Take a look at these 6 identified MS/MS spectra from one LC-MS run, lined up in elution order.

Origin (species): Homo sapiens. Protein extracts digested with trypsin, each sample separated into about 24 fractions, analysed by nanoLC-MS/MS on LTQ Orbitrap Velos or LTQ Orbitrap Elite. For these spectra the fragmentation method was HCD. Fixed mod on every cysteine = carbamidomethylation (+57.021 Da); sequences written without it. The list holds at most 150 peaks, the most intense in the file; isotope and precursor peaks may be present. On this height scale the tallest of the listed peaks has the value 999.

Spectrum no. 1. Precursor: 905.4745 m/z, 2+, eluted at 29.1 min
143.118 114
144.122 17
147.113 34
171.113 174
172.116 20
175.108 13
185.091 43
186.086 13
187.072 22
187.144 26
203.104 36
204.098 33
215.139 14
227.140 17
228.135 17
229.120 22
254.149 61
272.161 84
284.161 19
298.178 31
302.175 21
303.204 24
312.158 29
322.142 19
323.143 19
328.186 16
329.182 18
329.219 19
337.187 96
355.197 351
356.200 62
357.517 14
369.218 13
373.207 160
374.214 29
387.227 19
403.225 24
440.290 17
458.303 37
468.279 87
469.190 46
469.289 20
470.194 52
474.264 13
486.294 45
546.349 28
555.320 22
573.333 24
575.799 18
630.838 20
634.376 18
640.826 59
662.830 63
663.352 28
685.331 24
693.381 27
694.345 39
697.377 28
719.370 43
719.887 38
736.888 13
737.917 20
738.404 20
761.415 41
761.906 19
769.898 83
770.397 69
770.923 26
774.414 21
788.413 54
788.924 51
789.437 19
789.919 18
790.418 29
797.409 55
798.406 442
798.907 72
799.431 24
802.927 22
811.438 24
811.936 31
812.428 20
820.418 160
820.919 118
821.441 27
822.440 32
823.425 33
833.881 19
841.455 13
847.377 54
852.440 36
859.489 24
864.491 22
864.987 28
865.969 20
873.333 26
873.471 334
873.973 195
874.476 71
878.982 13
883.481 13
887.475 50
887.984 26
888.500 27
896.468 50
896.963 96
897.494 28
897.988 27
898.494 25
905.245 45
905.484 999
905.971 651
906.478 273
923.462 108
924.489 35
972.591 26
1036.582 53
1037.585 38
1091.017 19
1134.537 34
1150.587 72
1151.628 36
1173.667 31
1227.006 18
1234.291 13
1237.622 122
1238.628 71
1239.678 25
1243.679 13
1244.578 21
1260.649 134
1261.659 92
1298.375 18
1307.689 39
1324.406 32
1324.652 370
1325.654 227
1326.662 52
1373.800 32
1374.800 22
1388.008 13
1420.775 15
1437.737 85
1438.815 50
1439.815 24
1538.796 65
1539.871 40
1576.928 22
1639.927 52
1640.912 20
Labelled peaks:
* 147.113 = y1 +K
* 303.204 = y3 +GV
* 693.381 = y6 +M(ox)SR
* 923.462 = y8 +TE
* 1150.587 = y10 +NL
* 575.799 = y10^2
* 1237.622 = y11 +S
* 1324.652 = y12 +S
* 662.830 = y12^2
* 1437.737 = y13 +I
* 719.370 = y13^2
* 1538.796 = y14 +T
* 769.898 = y14^2
* 820.418 = y15^2 +T
* 171.113 = b2 +AV
* 272.161 = b3 +T
* 373.207 = b4 +T
* 486.294 = b5 +I
* 573.333 = b6 +S
* 887.475 = b9 +SNL
* 1260.649 = y12-CH4SO
* 254.149 = b3-H2O
* 355.197 = b4-H2O
* 468.279 = b5-H2O
* 555.320 = b6-H2O
* 823.425 = b16-H2O^2
* 143.118 = a2
* 859.489 = a9
* 873.471 = precursor-CH4SO^2
* 896.468 = precursor-H2O^2
* 896.963 = precursor-NH3^2
* 175.108 = int(TT-CO)
* 185.091 = int(TT-H2O)
* 187.144 = int(TI-CO)
* 203.104 = int(TT)
* 215.139 = int(TI)
* 228.135 = int(NL)
* 329.182 = int(NLT)
* 144.122 = a2+i
* 172.116 = b2+i
* 356.200 = b4-H2O+i
* 374.214 = b4+i
* 770.397 = y14^2+i
* 820.919 = y15^2+i
* 873.973 = precursor-CH4SO^2+i
* 874.476 = precursor-CH4SO^2+2i
* 1238.628 = y11+i
* 1261.659 = y12-CH4SO+i
* 1325.654 = y12+i
* 1326.662 = y12+2i
Sequence: AVTTISSNLTEM(ox)SRGVK
Confidence: 0.99
Next best: none in contention

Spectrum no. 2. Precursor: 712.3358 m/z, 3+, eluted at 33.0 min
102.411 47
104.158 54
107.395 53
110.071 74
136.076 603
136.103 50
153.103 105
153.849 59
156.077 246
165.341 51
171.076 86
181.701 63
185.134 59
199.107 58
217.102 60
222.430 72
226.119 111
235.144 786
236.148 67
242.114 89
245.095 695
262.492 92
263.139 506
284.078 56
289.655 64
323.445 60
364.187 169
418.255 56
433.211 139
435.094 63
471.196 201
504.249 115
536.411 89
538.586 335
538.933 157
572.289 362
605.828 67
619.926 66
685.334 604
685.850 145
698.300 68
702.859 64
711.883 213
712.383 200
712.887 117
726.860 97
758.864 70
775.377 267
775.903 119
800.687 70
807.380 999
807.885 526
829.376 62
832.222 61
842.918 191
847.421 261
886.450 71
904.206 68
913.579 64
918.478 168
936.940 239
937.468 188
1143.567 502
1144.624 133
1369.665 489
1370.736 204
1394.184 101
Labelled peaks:
* 156.077 = y1 +H
* 847.421 = y7
* 1143.567 = y10 +PQA
* 572.289 = y10^2
* 1369.665 = y12 +PE
* 685.334 = y12^2
* 807.380 = y14^2 +PM(ox)
* 936.940 = y17^2 +TSA
* 263.139 = b2 +YV
* 364.187 = b3 +T
* 775.377 = y14-CH4SO^2
* 433.211 = b4-H2O
* 504.249 = b5-H2O
* 235.144 = a2
* 217.102 = int(PM(ox)-CO)
* 226.119 = int(PQ)
* 245.095 = int(PM(ox))
* 110.071 = imm. H
* 136.076 = imm. Y
* 236.148 = a2+i
* 807.885 = y14^2+i
Sequence: YVTSAPM(ox)PEPQAPGRYFAH
Confidence: 0.90
Next best: none in contention

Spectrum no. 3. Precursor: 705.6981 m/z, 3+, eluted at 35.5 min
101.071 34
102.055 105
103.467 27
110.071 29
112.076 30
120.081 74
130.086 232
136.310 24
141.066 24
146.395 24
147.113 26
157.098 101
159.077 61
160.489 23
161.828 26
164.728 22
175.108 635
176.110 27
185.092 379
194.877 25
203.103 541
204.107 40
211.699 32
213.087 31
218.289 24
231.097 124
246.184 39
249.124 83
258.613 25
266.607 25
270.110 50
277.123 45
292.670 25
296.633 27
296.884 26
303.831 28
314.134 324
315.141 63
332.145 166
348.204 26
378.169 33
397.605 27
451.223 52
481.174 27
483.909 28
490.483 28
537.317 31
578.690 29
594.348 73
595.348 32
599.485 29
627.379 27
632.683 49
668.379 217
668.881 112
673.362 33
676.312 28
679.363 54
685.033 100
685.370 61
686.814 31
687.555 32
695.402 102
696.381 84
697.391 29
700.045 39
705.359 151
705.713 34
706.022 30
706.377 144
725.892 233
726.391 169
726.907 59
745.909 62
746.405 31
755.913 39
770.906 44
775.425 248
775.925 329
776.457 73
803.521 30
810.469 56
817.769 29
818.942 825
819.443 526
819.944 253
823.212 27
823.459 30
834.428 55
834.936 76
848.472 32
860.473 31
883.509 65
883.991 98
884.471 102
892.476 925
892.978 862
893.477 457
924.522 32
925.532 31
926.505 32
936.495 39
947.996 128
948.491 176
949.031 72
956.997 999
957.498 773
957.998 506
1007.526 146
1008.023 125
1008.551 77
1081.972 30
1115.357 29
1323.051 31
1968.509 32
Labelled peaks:
* 147.113 = y1 +K
* 246.184 = y2 +V
* 537.317 = y5 +GPH
* 668.379 = y13^2
* 725.892 = y14^2 +D
* 775.425 = y15^2 +V
* 818.942 = y16^2 +S
* 892.476 = y17^2 +F
* 956.997 = y18^2 +E
* 1007.526 = y19^2 +T
* 203.103 = b2 +TT
* 332.145 = b3 +E
* 130.086 = y1-NH3
* 947.996 = y18-H2O^2
* 948.491 = y18-NH3^2
* 185.092 = b2-H2O
* 314.134 = b3-H2O
* 175.108 = a2
* 141.066 = int(TG-H2O)
* 159.077 = int(TG)
* 213.087 = int(TE-H2O)
* 231.097 = int(TE)
* 101.071 = imm. Q
* 102.055 = imm. E
* 110.071 = imm. H
* 120.081 = imm. F
* 176.110 = a2+i
* 204.107 = b2+i
* 315.141 = b3-H2O+i
* 668.881 = y13^2+i
* 726.391 = y14^2+i
* 775.925 = y15^2+i
* 819.443 = y16^2+i
* 819.944 = y16^2+2i
* 892.978 = y17^2+i
* 893.477 = y17^2+2i
* 957.498 = y18^2+i
* 957.998 = y18^2+2i
* 1008.023 = y19^2+i
Sequence: TTEFSVDARALTQTGGPHVK
Confidence: 0.99
Next best: none in contention

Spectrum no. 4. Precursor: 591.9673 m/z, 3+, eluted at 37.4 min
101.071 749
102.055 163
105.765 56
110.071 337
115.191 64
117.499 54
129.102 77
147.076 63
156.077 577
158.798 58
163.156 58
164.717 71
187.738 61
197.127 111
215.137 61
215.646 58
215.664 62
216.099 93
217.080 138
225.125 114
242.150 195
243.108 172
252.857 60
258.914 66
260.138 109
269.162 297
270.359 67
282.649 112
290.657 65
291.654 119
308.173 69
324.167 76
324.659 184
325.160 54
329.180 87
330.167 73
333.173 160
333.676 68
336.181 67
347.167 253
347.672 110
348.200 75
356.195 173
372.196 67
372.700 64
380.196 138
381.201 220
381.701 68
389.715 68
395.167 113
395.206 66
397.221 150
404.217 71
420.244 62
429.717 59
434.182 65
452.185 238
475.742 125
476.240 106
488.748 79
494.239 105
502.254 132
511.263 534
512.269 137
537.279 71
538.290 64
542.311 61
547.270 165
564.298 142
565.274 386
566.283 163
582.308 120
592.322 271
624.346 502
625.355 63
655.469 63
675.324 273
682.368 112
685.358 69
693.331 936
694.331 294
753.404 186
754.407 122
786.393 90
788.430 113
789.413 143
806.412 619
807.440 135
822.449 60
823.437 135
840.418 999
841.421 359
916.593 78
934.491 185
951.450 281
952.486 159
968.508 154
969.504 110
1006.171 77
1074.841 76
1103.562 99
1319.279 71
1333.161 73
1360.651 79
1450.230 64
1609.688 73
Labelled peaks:
* 156.077 = y1 +H
* 269.162 = y2 +L
* 397.221 = y3 +Q
* 511.263 = y4 +N
* 624.346 = y5 +I
* 840.418 = y7 +SE
* 395.167 = b3 +EQH
* 452.185 = b4 +G
* 565.274 = b5 +L
* 693.331 = b6 +Q
* 347.167 = b6^2
* 806.412 = b7 +L
* 934.491 = b8 +Q
* 380.196 = y3-NH3
* 494.239 = y4-NH3
* 951.450 = y8-NH3
* 475.742 = y8-H2O^2
* 434.182 = b4-H2O
* 547.270 = b5-H2O
* 675.324 = b6-H2O
* 502.254 = b9-H2O^2
* 1360.651 = b12-NH3
* 102.055 = a1
* 537.279 = a5
* 216.099 = int(QS)
* 217.080 = int(SE)
* 242.150 = int(LQ)
* 243.108 = int(NQ)
* 308.173 = int(HGL)
* 329.180 = int(LQS)
* 330.167 = int(SEI)
* 356.195 = int(INQ)
* 101.071 = imm. Q
* 110.071 = imm. H
* 347.672 = b6^2+i
* 476.240 = y8-H2O^2+i
* 512.269 = y4+i
* 566.283 = b5+i
* 694.331 = b6+i
* 841.421 = y7+i
Sequence: EQHGLQLQSEINQLH
Confidence: 0.99
Next best: none in contention

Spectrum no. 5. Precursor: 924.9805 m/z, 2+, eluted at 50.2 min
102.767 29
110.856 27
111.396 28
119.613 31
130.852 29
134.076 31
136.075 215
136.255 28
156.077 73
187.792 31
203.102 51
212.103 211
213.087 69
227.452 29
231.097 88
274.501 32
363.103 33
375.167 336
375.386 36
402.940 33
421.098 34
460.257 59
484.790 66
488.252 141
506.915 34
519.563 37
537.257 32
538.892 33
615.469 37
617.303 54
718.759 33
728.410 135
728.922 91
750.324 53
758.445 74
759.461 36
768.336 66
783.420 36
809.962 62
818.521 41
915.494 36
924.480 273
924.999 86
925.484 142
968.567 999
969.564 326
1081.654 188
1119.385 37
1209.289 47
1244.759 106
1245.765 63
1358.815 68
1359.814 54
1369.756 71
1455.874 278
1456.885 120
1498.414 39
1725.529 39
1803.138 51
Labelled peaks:
* 156.077 = y1 +H
* 968.567 = y8
* 484.790 = y8^2
* 1081.654 = y9 +L
* 728.410 = y12^2 +PNY
* 231.097 = b2 +ET
* 213.087 = b2-H2O
* 203.102 = a2
* 212.103 = int(PN)
* 375.167 = int(YPN)
* 488.252 = int(PNYL)
* 136.075 = imm. Y
* 969.564 = y8+i
Sequence: ETYPNYLPLYVARLH
Confidence: 0.90
Next best: none in contention

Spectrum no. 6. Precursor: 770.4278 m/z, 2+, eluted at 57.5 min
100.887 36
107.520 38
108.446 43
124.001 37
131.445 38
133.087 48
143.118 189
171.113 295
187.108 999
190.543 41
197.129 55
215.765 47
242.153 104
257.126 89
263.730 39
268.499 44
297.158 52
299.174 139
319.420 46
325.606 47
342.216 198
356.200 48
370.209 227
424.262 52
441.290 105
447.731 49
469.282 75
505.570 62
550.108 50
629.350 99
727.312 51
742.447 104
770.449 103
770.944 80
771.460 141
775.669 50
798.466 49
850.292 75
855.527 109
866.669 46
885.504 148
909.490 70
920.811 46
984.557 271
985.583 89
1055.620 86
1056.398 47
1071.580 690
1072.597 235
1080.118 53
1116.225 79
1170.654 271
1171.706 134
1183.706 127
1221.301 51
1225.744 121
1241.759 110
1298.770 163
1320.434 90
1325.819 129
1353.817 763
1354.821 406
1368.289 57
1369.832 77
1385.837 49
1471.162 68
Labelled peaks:
* 187.108 = y2 +PA
* 629.350 = y6
* 984.557 = y9 +ELL
* 1071.580 = y10 +S
* 1170.654 = y11 +V
* 171.113 = b2 +GL
* 242.153 = b3 +A
* 299.174 = b4 +G
* 370.209 = b5 +A
* 469.282 = b6 +V
* 297.158 = y3-H2O
* 143.118 = a2
* 342.216 = a5
Sequence: GLAGAVSELLRSAQPA
Confidence: 0.90
Next best: none in contention